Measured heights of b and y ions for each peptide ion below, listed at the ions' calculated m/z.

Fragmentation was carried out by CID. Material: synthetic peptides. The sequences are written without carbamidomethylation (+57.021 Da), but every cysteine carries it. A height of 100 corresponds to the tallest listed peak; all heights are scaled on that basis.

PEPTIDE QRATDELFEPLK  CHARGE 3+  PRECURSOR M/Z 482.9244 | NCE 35
m/z 147.113 (2) y1
m/z 243.650 (2) y4++
m/z 260.197 (1) y2
m/z 285.167 (1) b2
m/z 286.643 (6) b5++
m/z 317.184 (20) y5++
m/z 351.164 (20) b6++
m/z 357.250 (17) y3
m/z 373.726 (14) y6++
m/z 407.706 (62) b7++
m/z 438.247 (3) y7++
m/z 457.252 (3) b4
m/z 486.292 (5) y4
m/z 545.762 (6) b9++
m/z 546.285 (5) y9++
m/z 572.279 (8) b5
m/z 581.803 (2) y10++
m/z 594.288 (6) b10++
m/z 633.361 (100) y5
m/z 650.830 (10) b11++
m/z 659.854 (2) y11++
m/z 701.321 (28) b6
m/z 746.445 (15) y6
m/z 814.405 (11) b7
m/z 875.487 (4) y7

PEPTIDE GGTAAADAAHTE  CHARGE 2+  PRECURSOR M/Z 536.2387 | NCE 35
m/z 216.098 (3) b3
m/z 249.108 (8) y2
m/z 287.135 (8) b4
m/z 358.172 (21) b5
m/z 386.167 (32) y3
m/z 412.188 (5) b10++
m/z 429.209 (21) b6
m/z 457.204 (19) y4
m/z 462.712 (9) b11++
m/z 479.217 (8) y10++
m/z 507.728 (3) y11++
m/z 528.241 (100) y5
m/z 544.236 (2) b7
m/z 615.273 (13) b8
m/z 643.268 (45) y6
m/z 686.310 (21) b9
m/z 714.305 (68) y7
m/z 785.342 (43) y8
m/z 823.369 (15) b10
m/z 856.380 (8) y9
m/z 924.417 (5) b11

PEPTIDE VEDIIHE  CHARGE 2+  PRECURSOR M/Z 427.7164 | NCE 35
m/z 148.060 (1) y1
m/z 229.118 (41) b2
m/z 285.119 (6) y2
m/z 344.145 (10) b3
m/z 354.190 (3) b6++
m/z 378.182 (2) y6++
m/z 398.203 (11) y3
m/z 457.229 (4) b4
m/z 511.287 (8) y4
m/z 570.313 (2) b5
m/z 626.314 (100) y5
m/z 707.372 (4) b6
m/z 755.357 (13) y6

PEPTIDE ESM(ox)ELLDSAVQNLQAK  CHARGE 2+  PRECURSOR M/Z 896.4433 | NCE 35
m/z 346.208 (17) y3
m/z 364.117 (2) b3
m/z 459.293 (12) y4
m/z 493.160 (2) b4
m/z 573.336 (31) y5
m/z 606.244 (10) b5
m/z 701.394 (78) y6
m/z 719.328 (19) b6
m/z 788.406 (6) y14++
m/z 800.462 (51) y7
m/z 834.355 (13) b7
m/z 871.500 (29) y8
m/z 921.387 (7) b8
m/z 958.532 (45) y9
m/z 992.424 (18) b9
m/z 1073.559 (100) y10
m/z 1091.493 (26) b10
m/z 1186.643 (50) y11
m/z 1219.551 (11) b11
m/z 1299.727 (9) y12
m/z 1333.594 (6) b12
m/z 1428.769 (14) y13
m/z 1446.678 (15) b13
m/z 1574.737 (10) b14
m/z 1575.805 (7) y14
m/z 1645.774 (5) b15

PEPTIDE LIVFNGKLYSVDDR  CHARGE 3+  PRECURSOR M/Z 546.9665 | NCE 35
m/z 227.175 (11) b2
m/z 290.146 (3) y2
m/z 326.244 (3) b3
m/z 377.672 (2) y6++
m/z 405.173 (3) y3
m/z 473.312 (2) b4
m/z 504.241 (3) y4
m/z 524.813 (1) b9++
m/z 526.772 (3) y9++
m/z 568.329 (1) b10++
m/z 583.794 (4) y10++
m/z 591.273 (6) y5
m/z 657.328 (16) y11++
m/z 706.862 (100) y12++
m/z 754.337 (2) y6
m/z 763.404 (5) y13++
m/z 885.556 (2) b8

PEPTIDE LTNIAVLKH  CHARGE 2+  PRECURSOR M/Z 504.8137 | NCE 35
m/z 156.077 (40) y1
m/z 215.139 (15) b2
m/z 248.666 (3) y4++
m/z 284.172 (14) y2
m/z 329.182 (24) b3
m/z 340.726 (7) y6++
m/z 397.256 (66) y3
m/z 427.279 (14) b8++
m/z 442.266 (24) b4
m/z 448.272 (46) y8++
m/z 496.324 (76) y4
m/z 513.303 (9) b5
m/z 567.361 (100) y5
m/z 612.372 (31) b6
m/z 680.445 (22) y6
m/z 725.456 (29) b7
m/z 794.488 (41) y7
m/z 853.551 (25) b8
m/z 895.536 (4) y8

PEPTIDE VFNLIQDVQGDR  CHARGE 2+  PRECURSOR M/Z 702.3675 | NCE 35
m/z 247.144 (5) b2
m/z 290.146 (4) y2
m/z 345.164 (2) y6++
m/z 347.167 (33) y3
m/z 361.187 (24) b3
m/z 465.736 (3) y8++
m/z 474.271 (39) b4
m/z 475.226 (42) y4
m/z 574.294 (16) y5
m/z 579.299 (22) y10++
m/z 587.355 (58) b5
m/z 652.833 (9) y11++
m/z 689.321 (48) y6
m/z 715.414 (10) b6
m/z 817.380 (100) y7
m/z 830.441 (9) b7
m/z 929.509 (25) b8
m/z 930.464 (72) y8
m/z 1043.548 (14) y9
m/z 1057.568 (24) b9
m/z 1114.589 (3) b10
m/z 1157.591 (15) y10
m/z 1229.616 (7) b11

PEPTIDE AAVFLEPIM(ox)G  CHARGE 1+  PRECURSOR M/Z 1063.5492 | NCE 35
m/z 336.159 (3) y3
m/z 433.212 (100) y4
m/z 502.302 (3) b5
m/z 562.254 (16) y5
m/z 631.345 (23) b6
m/z 675.338 (11) y6
m/z 728.398 (4) b7
m/z 822.407 (19) y7
m/z 841.482 (23) b8
m/z 921.475 (8) y8
m/z 988.517 (58) b9

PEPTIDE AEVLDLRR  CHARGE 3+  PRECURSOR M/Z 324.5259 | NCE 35
m/z 201.087 (21) b2
m/z 222.656 (73) y3++
m/z 280.169 (2) y4++
m/z 300.155 (3) b3
m/z 336.711 (13) y5++
m/z 386.245 (100) y6++
m/z 413.239 (1) b4
m/z 450.767 (14) y7++
m/z 528.266 (14) b5

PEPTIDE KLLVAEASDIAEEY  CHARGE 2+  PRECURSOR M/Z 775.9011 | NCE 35
m/z 311.124 (9) y2
m/z 355.270 (3) b3
m/z 440.166 (5) y3
m/z 454.339 (16) b4
m/z 511.203 (11) y4
m/z 520.803 (2) b10++
m/z 525.376 (11) b5
m/z 556.322 (5) b11++
m/z 620.843 (23) b12++
m/z 624.288 (5) y5
m/z 654.419 (22) b6
m/z 685.364 (100) b13++
m/z 725.456 (17) b7
m/z 739.314 (4) y6
m/z 812.488 (9) b8
m/z 826.346 (8) y7
m/z 897.384 (10) y8
m/z 927.515 (10) b9
m/z 1026.426 (9) y9
m/z 1040.599 (54) b10
m/z 1097.463 (14) y10
m/z 1111.636 (39) b11
m/z 1196.532 (6) y11
m/z 1240.678 (58) b12
m/z 1309.616 (2) y12
m/z 1369.721 (6) b13

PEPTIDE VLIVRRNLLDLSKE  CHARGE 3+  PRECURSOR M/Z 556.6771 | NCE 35
m/z 213.160 (2) b2
m/z 276.155 (2) y2
m/z 296.153 (3) y5++
m/z 326.244 (1) b3
m/z 363.187 (1) y3
m/z 369.261 (2) b6++
m/z 409.237 (3) y7++
m/z 425.312 (2) b4
m/z 426.282 (4) b7++
m/z 476.271 (8) y4
m/z 482.824 (4) b8++
m/z 539.366 (9) b9++
m/z 591.298 (1) y5
m/z 596.880 (49) b10++
m/z 622.359 (1) y10++
m/z 653.422 (12) b11++
m/z 696.938 (37) b12++
m/z 704.383 (2) y6
m/z 728.436 (4) y12++
m/z 760.985 (100) b13++
m/z 964.641 (1) b8